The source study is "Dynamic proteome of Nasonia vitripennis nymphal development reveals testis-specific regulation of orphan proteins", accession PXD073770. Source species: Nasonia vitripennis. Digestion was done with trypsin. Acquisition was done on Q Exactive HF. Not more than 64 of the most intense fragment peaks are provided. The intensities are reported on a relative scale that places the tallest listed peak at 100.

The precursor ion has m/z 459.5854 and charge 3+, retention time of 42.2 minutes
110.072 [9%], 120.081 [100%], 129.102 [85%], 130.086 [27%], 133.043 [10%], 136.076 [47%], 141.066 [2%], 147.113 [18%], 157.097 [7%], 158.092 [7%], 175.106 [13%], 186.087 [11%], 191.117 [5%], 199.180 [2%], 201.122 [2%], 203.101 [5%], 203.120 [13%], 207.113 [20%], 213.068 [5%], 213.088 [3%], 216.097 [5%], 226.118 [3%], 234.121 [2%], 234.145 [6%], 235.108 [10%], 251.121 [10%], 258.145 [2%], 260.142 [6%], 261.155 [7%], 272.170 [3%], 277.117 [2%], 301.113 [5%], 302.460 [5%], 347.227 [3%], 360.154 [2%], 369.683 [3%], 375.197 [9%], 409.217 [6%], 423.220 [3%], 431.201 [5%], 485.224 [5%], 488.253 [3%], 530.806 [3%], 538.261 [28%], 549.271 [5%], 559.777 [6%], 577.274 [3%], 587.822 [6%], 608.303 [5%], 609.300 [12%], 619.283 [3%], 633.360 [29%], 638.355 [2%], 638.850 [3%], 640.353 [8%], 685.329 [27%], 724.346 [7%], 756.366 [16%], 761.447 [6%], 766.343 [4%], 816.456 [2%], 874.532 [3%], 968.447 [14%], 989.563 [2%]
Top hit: TTNADIKPLFEK (high, 99%)
Mods: none
Molecular formula: C62H101N15O20
Theoretical neutral mass: 1375.7347 Da
Cleavages seen: 9 of 11
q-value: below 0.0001
Annotation:
- 147.113: y1 +K
- 423.220: y3 +FE
- 633.360: y5 +PL
- 761.447: y6 +K
- 874.532: y7 +I
- 989.563: y8 +D
- 530.806: y9 2+ +A
- 587.822: y10 2+ +N
- 638.355: y11 2+ +T
- 203.101: b2 +TT
- 129.102: y1-H2O
- 130.086: y1-NH3
- 258.145: y2-H2O
- 260.142: y4-NH3 2+
- 175.106: a2
- 301.113: internal NAD
- 120.081: Imm-F
Probably co-isolated: FMKPDFAYNNK, charge 3, m/z 458.89; its peaks: y2 261.155, y3 375.197, y4 538.261, y5 609.300, b5 619.283, y6 756.366, y8 968.447